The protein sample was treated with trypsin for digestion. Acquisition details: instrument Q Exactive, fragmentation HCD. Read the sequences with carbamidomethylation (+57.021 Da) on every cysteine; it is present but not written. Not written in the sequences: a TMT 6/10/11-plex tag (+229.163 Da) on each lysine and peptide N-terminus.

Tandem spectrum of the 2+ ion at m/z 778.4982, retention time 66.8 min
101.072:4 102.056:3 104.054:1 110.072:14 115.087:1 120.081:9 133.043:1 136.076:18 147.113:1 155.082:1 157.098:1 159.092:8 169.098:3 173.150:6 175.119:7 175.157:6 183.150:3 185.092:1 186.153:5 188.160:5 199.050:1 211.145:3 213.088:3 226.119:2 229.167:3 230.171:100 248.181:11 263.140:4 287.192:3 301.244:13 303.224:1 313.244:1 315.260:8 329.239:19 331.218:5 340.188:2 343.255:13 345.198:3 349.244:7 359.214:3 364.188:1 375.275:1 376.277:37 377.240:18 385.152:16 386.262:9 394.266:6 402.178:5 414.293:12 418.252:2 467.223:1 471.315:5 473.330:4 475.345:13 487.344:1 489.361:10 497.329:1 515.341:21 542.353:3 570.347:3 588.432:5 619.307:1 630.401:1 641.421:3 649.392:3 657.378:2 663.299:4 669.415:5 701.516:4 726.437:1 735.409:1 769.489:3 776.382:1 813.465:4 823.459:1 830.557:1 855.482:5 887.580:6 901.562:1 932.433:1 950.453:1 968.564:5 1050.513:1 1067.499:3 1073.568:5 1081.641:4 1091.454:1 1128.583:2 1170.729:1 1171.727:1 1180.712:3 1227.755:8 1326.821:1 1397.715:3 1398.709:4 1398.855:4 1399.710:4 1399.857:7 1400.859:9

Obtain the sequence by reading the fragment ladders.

The precursor is at m/z 778.4982, its charge is 2+, and its neutral mass is 1554.982 Da.

y ladder (C-terminus first), start = water + proton (19.018):
y1 376.277: +357.259 = K(+229.16)
y2 475.345: +99.068 = V
y3 588.432: +113.087 = L/I
y4 701.516: +113.084 = L/I
y5 830.557: +129.041 = E
y6 887.580: +57.023 = G
y? 1170.729: +283.149 = tentatively P + W, order unknown
y? 1227.755: +57.026 = G
MH+ minus the last y ion: 328.23 = V with the terminal +229.16

b ladder, read from the N-terminal end, beginning with a proton (1.007):
b1 329.239: +328.232 = V with the terminal +229.16
b2 386.262: +57.023 = G
b4 570.347: +184.085 = tentatively P + S, order unknown
b5 669.415: +99.068 = V
b6 726.437: +57.022 = G
b7 855.482: +129.045 = E
b8 968.564: +113.082 = L/I
b9 1081.641: +113.077 = L/I
b10 1180.712: +99.071 = V
From the last b ion up to MH+ less water: 357.27 = K(+229.16)

Partial sequence: VG<gap 184.085>VGELLVK. Any L could be I.

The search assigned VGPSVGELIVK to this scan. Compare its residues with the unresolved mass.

Gap 184.085 -> PS (184.085)
Total: 1554.975 Da calculated, 1554.982 Da from the precursor.

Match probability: 99%
Fragment annotation:
m/z 376.277: y1
m/z 475.345: y2
m/z 588.432: y3
m/z 701.516: y4
m/z 830.557: y5
m/z 887.580: y6
m/z 1170.729: y9
m/z 1227.755: y10
m/z 329.239: b1
m/z 386.262: b2
m/z 570.347: b4
m/z 669.415: b5
m/z 726.437: b6
m/z 855.482: b7
m/z 968.564: b8
m/z 1081.641: b9
m/z 1180.712: b10
m/z 301.244: a1
m/z 542.353: a4
m/z 641.421: a5
m/z 769.489: parent-H2O++
m/z 102.056: immonium E
m/z 230.171: intact tag
m/z 1171.727: y9 13C